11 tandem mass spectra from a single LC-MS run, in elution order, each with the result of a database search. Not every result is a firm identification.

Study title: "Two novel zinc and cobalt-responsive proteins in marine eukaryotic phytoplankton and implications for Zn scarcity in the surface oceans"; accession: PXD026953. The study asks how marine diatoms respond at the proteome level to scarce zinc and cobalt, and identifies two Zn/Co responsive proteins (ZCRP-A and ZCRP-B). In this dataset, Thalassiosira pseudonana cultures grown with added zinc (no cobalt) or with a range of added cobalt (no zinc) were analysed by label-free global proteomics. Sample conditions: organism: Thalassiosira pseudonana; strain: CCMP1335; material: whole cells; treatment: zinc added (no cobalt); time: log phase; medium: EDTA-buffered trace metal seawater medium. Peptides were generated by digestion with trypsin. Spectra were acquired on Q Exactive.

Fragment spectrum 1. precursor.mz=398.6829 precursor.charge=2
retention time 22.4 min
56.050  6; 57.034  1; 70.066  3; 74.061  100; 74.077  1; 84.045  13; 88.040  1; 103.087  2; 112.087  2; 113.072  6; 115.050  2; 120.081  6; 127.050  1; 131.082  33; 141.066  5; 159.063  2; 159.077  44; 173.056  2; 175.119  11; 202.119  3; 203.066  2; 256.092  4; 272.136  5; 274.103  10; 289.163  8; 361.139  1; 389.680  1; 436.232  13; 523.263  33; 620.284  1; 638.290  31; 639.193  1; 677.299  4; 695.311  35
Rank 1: TGDSFNR - probable, 95%
Monoisotopic mass: 795.3511 Da
Bonds covered: 6 of 6
Residues whose order the peaks leave open: none
Peaks accounted for: 175.119: y1 | 289.163: y2 | 436.232: y3 | 523.263: y4 | 638.290: y5 | 695.311: y6 | 159.077: b2 | 274.103: b3 | 361.139: b4 | 272.136: y2-NH3 | 620.284: y5-H2O | 677.299: y6-H2O | 141.066: b2-H2O | 256.092: b3-H2O | 74.061: a1 | 131.082: a2 | 389.680: precursor-H2O++ | 173.056: internal GD | 203.066: internal DS | 88.040: immonium D | 112.087: immonium R-NH3 | 120.081: immonium F

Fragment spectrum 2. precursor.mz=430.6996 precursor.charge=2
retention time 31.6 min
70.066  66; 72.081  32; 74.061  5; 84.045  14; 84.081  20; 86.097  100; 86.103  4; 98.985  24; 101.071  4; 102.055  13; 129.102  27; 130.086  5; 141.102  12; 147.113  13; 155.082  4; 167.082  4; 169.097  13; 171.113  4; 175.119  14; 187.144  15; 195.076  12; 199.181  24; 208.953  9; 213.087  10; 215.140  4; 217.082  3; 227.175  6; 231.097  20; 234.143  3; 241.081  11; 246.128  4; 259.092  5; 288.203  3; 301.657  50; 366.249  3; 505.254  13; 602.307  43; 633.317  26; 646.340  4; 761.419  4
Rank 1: EEPGC[Carbamidomethyl]IR - possible, 55%; else anything else - possible, 45%
Peaks accounted for: 175.119: y1 | 288.203: y2 | 505.254: y4 | 602.307: y5 | 301.657: y5++ | 259.092: b2 | 241.081: b2-H2O | 102.055: a1 | 231.097: a2 | 155.082: internal PG | 70.066: immonium P | 84.045: immonium E-H2O | 86.097: immonium L/I

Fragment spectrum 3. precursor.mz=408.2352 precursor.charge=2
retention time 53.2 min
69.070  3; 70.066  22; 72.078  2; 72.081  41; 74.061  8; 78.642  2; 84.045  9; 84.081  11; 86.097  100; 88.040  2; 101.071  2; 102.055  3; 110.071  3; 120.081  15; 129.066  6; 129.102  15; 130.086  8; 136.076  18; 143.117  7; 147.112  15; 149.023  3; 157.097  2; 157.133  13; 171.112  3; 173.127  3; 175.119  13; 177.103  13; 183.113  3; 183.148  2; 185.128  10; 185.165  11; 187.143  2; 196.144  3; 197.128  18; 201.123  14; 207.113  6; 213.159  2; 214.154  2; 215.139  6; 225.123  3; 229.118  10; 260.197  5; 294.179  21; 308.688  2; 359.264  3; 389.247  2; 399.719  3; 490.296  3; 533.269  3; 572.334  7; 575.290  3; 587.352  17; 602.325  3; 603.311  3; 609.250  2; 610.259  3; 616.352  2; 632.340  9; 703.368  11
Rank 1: unknown

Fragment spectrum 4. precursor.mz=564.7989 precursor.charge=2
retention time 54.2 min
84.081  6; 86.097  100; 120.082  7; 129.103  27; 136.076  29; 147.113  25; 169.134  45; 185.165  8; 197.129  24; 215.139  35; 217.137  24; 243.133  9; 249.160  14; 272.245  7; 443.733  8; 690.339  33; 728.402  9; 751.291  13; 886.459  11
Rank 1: no reliable match

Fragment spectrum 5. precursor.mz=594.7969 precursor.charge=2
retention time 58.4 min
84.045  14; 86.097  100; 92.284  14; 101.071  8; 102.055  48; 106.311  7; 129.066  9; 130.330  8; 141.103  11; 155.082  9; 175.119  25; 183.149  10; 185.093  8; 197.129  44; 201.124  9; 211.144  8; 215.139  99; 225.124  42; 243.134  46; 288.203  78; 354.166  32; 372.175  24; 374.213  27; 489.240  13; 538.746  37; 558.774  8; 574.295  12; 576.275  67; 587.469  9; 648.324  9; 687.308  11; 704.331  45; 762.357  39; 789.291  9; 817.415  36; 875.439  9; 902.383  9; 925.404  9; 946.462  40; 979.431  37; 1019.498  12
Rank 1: none found

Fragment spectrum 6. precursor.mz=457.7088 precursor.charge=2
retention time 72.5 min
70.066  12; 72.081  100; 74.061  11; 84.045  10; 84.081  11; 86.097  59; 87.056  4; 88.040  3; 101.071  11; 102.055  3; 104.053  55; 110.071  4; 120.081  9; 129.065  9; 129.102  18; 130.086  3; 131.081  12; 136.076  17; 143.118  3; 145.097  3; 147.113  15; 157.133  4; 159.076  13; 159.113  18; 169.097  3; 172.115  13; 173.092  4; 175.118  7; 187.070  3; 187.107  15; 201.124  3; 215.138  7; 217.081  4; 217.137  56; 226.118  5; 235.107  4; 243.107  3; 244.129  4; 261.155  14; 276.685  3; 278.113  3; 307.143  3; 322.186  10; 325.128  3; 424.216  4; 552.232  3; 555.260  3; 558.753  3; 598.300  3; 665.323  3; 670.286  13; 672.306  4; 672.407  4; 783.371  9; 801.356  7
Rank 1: MLDMYNK - confident, 98%
Monoisotopic mass: 913.4038 Da
Bonds covered: 6 of 6
Residues whose order the peaks leave open: none
Peaks accounted for: 147.113: y1 | 261.155: y2 | 424.216: y3 | 555.260: y4 | 670.286: y5 | 783.371: y6 | 129.102: y1-H2O | 130.086: y1-NH3 | 244.129: y2-NH3 | 217.137: a2 | 278.113: internal YN | 84.081: immonium K-NH3 | 86.097: immonium L/I | 87.056: immonium N | 88.040: immonium D | 104.053: immonium M | 136.076: immonium Y

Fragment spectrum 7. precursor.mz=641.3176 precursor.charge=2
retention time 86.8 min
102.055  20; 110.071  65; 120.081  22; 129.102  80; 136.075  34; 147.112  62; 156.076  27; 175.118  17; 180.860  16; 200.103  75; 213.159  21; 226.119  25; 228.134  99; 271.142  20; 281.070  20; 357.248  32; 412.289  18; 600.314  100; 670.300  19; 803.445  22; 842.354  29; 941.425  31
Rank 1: GGILVGDASDYSK - probable, 90%
Monoisotopic mass: 1280.6248 Da
Bonds covered: 5 of 12
Residues whose order the peaks leave open: G1-I3, G6-D7, A8-S12
Peaks accounted for: 147.112: y1 | 670.300: y6 | 842.354: y8 | 941.425: y9 | 228.134: b3 | 129.102: y1-H2O | 136.075: immonium Y

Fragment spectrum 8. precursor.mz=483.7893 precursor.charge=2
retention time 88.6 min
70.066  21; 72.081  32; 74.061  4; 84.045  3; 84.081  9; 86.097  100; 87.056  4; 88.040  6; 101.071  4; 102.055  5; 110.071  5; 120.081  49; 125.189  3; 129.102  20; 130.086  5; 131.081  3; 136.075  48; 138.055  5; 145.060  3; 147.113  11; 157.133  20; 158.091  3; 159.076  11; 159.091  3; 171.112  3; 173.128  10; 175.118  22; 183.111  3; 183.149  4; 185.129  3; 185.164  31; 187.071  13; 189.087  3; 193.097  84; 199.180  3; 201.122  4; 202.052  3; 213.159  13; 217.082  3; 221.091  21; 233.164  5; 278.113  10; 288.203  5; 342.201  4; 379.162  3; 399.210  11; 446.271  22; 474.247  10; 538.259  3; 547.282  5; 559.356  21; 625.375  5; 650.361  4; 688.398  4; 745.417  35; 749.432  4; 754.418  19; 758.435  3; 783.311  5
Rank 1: LVELLSHR - unlikely, 30%; else anything else - likely, 70%
Peaks accounted for: 175.118: y1 | 399.210: y3 | 625.375: y5 | 754.418: y6 | 213.159: b2 | 342.201: b3 | 158.091: y1-NH3 | 185.164: a2 | 72.081: immonium V | 84.045: immonium E-H2O | 86.097: immonium L/I | 102.055: immonium E | 110.071: immonium H
Looks chimeric with: GYGEISALR (2+, m/z 483.26): 221.091: b2 | 278.113: b3 | 288.203: y2 | 446.271: y4 | 559.356: y5 | 688.398: y6 | 745.417: y7

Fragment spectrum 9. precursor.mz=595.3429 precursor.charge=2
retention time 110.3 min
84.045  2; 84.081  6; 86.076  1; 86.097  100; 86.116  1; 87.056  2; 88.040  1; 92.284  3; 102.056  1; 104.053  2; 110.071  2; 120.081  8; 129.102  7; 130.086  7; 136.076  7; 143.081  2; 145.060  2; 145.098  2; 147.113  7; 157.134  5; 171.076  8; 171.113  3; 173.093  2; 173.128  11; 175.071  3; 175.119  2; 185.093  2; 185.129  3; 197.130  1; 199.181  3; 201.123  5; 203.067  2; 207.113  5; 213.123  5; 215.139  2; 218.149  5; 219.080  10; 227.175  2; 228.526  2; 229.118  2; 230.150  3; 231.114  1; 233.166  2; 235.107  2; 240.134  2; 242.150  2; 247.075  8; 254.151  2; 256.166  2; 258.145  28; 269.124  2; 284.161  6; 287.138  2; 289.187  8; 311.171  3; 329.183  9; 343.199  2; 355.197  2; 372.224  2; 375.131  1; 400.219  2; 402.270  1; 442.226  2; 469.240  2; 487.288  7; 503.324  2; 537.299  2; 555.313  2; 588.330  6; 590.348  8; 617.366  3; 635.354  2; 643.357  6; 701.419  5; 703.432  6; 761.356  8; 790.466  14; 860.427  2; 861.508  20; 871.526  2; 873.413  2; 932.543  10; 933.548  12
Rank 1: KEASTDKLVAK - unlikely, 25%; else anything else - likely, 75%
Peaks accounted for: 147.113: y1 | 218.149: y2 | 861.508: y8 | 932.543: y9 | 258.145: b2 | 329.183: b3 | 129.102: y1-H2O | 130.086: y1-NH3 | 201.123: y2-NH3 | 240.134: b2-H2O | 311.171: b3-H2O | 230.150: a2 | 171.113: internal VA | 84.045: immonium E-H2O | 84.081: immonium K-NH3 | 86.097: immonium L/I | 88.040: immonium D | 102.056: immonium E

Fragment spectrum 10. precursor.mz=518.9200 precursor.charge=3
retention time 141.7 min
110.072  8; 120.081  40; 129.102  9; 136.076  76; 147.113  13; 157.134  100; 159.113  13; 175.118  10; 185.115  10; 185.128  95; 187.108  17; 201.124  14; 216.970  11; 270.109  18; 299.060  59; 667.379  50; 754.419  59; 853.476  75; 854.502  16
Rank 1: unassigned

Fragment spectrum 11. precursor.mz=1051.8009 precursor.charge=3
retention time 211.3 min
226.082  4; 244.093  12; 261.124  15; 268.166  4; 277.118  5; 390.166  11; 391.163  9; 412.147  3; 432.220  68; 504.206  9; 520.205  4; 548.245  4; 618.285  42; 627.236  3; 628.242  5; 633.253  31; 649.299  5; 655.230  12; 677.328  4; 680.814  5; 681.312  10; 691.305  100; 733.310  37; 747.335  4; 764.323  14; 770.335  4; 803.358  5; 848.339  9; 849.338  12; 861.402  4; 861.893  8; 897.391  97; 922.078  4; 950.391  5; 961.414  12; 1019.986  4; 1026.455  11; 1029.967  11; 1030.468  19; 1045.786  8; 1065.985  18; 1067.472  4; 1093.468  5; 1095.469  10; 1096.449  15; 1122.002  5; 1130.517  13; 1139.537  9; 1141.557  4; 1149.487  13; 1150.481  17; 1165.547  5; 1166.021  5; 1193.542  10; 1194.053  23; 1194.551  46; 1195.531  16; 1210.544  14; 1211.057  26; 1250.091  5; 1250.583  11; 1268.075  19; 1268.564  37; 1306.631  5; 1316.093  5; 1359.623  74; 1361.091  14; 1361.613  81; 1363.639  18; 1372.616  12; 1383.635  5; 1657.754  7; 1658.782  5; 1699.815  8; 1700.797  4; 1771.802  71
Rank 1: no reliable match